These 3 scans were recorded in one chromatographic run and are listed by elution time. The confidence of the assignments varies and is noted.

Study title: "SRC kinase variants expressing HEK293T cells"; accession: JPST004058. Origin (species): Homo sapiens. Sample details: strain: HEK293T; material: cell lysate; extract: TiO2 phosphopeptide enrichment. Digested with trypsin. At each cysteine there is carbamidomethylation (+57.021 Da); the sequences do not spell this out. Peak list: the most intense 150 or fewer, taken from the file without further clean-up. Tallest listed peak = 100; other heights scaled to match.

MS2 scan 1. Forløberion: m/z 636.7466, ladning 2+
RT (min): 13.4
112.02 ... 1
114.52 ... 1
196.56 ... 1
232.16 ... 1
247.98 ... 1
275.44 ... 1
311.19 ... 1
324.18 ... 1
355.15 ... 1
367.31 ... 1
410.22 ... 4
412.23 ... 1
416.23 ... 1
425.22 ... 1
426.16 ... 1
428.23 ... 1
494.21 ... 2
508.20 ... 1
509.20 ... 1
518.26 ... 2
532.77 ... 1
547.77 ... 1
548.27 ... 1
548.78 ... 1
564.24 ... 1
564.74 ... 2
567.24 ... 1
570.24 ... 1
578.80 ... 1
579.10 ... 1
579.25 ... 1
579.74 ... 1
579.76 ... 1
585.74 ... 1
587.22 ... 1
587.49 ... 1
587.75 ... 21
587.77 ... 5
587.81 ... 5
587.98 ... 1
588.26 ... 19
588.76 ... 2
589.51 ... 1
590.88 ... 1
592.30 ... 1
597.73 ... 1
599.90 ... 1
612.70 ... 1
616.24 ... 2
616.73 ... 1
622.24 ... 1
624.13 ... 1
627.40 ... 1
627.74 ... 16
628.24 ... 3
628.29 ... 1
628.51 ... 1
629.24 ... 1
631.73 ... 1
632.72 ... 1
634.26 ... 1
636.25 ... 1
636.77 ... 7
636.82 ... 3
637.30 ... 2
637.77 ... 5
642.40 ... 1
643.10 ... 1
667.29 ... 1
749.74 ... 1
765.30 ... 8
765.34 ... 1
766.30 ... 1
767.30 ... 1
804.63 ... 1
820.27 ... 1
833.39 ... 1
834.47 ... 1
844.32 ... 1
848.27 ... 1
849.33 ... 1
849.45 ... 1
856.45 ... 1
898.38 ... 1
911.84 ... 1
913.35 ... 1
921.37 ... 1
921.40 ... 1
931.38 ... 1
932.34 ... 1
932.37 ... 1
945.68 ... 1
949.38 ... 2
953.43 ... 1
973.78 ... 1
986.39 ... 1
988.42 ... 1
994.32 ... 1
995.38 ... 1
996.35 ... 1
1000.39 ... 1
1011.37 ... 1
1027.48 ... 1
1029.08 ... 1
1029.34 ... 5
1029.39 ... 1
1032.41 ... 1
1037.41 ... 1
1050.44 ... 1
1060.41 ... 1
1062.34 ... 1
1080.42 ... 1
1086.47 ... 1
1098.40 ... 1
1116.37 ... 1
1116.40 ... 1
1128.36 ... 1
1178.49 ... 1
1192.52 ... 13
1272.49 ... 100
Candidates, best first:
* RSPS(+79.97)PY(+79.97)YSR, probability 0.55
* RS(+79.97)PSPY(+79.97)YSR, probability 0.35
Localization is not certain.
Annotation, assuming the first: 425.22 (y3 +YSR) | 765.30 (y5 +PY(+79.97)) | 1029.34 (y7 +PS(+79.97)) | 1116.37 (y8 +S) | 508.20 (b4) | 848.27 (b6 +PY(+79.97)) | 931.38 (y7-H3PO4) | 410.22 (b4-H3PO4) | 913.35 (b7-H3PO4) | 994.32 (b7-NH3) | 1000.39 (b8-H3PO4) | 587.75 (prec-H3PO4++) | 627.74 (prec-H2O++) | 1272.49 (prec) | 628.24 (prec-H2O++ M+1) | 766.30 (y5 M+1)

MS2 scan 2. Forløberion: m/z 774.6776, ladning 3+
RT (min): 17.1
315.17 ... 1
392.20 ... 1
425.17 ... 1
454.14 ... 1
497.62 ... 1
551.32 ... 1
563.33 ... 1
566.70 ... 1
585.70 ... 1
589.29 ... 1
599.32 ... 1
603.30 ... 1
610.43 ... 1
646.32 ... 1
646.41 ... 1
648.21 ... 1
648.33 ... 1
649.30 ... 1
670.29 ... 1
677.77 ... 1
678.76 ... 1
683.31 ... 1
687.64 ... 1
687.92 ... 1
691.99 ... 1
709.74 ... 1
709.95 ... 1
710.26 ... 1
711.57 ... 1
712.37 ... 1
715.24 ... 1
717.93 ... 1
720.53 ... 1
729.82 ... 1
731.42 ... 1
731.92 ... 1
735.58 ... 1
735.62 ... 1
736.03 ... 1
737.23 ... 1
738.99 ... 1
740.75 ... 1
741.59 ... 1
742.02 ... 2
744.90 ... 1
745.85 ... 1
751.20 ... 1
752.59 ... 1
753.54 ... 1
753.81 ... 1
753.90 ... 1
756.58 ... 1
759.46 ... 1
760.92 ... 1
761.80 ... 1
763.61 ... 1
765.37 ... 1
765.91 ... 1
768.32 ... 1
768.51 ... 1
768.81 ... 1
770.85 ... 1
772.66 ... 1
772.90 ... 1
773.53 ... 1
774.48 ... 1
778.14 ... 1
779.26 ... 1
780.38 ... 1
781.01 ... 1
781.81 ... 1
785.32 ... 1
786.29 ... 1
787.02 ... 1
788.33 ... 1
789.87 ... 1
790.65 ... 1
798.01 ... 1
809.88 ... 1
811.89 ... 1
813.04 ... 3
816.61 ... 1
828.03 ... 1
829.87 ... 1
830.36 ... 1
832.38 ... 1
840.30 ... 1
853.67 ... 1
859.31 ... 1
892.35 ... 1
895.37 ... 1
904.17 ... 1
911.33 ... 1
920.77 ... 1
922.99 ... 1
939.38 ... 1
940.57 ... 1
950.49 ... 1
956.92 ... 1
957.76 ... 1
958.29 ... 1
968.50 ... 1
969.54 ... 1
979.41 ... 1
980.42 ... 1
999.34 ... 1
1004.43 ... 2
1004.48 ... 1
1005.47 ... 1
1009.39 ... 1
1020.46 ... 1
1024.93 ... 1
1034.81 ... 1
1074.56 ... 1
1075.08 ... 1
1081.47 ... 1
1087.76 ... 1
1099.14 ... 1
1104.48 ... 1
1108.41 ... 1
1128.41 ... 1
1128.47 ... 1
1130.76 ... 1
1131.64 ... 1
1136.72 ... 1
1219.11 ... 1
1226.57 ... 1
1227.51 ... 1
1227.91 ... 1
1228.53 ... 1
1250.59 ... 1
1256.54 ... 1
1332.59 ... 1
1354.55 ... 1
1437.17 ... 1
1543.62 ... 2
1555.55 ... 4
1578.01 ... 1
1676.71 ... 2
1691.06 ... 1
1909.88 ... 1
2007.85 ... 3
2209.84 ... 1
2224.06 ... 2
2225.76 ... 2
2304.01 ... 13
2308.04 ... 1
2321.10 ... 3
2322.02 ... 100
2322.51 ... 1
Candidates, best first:
* EGKPEIEGKPES(+79.97)EGEPGSETR, probability 0.30
* EGKPEIEGKPESEGEPGS(+79.97)ETR, probability 0.20
* EGKPEIEGKPESEGEPGSET(+79.97)R, probability 0.10
Localization is not certain.
Annotation, assuming the first: 646.32 (y6) | 832.38 (y8 +GE) | 1128.41 (y10 +S(+79.97)E) | 677.77 (y12++ +PE) | 2007.85 (y18) | 1004.43 (y18++) | 315.17 (b3 +EGK) | 392.20 (b7++) | 968.50 (b9 +GK) | 1676.71 (b15) | 1256.54 (y12-H3PO4) | 761.80 (y14-NH3++) | 1909.88 (y18-H3PO4) | 765.37 (b7-H2O) | 950.49 (b9-H2O) | 589.29 (b11-NH3++) | 789.87 (b15-H3PO4++) | 829.87 (b15-H2O++) | 742.02 (prec-H3PO4+++) | 2322.02 (prec) | 830.36 (b15-H2O++ M+1)

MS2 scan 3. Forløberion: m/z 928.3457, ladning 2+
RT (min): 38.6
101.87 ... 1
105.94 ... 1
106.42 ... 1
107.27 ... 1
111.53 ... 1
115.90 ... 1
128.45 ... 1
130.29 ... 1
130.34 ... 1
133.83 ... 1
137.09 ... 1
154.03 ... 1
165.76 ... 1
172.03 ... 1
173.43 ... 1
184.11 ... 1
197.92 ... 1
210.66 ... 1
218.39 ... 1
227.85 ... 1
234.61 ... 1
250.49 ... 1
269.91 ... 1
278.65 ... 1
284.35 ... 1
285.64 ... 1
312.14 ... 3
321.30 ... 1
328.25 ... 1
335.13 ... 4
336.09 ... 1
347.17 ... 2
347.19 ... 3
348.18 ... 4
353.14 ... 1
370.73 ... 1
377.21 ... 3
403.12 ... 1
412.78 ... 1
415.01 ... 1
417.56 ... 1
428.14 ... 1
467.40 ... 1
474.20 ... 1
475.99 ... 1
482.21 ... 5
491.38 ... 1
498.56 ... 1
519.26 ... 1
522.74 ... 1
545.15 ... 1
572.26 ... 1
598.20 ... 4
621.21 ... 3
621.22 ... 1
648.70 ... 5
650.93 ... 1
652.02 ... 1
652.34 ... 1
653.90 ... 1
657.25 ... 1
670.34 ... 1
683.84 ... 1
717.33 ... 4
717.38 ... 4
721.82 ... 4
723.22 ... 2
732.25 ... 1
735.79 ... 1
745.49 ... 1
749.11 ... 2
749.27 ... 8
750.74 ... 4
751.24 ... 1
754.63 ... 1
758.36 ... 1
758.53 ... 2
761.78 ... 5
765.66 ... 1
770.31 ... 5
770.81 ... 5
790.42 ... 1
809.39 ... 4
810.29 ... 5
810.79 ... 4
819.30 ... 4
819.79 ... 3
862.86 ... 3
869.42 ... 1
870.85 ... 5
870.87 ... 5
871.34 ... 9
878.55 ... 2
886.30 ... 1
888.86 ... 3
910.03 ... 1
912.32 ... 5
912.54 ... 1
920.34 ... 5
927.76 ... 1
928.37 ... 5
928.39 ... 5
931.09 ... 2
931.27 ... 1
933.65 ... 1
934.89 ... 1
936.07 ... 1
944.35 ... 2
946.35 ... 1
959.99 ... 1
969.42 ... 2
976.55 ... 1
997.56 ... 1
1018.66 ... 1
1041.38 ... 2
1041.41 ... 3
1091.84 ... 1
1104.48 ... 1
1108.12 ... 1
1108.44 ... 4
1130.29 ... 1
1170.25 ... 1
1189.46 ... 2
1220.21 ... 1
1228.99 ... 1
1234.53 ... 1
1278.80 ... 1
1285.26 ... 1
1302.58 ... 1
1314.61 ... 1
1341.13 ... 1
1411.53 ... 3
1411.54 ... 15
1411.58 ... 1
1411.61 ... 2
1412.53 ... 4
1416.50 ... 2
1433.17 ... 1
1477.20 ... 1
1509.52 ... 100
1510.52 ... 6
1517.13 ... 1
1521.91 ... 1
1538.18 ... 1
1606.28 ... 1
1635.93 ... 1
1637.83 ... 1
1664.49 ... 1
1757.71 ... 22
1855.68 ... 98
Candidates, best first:
* FAQPGS(+79.97)FEYEY(+79.97)AMR, probability 0.80
* FAQPGS(+79.97)FEY(+79.97)EYAMR, probability 0.10
Localization is not certain.
Annotation, assuming the first: 749.27 (y5) | 912.32 (y6 +Y) | 1041.38 (y7 +E) | 1509.52 (y11) | 819.30 (y12++ +Q) | 347.17 (b3 +FAQ) | 944.35 (b8) | 732.25 (y5-NH3) | 1411.54 (y11-H3PO4) | 770.31 (y12-H3PO4++) | 810.29 (y12-H2O++) | 717.33 (b7-H3PO4) | 1855.68 (prec) | 770.81 (y12-H3PO4++ M+1) | 810.79 (y12-H2O++ M+1) | 819.79 (y12++ M+1) | 1510.52 (y11 M+1)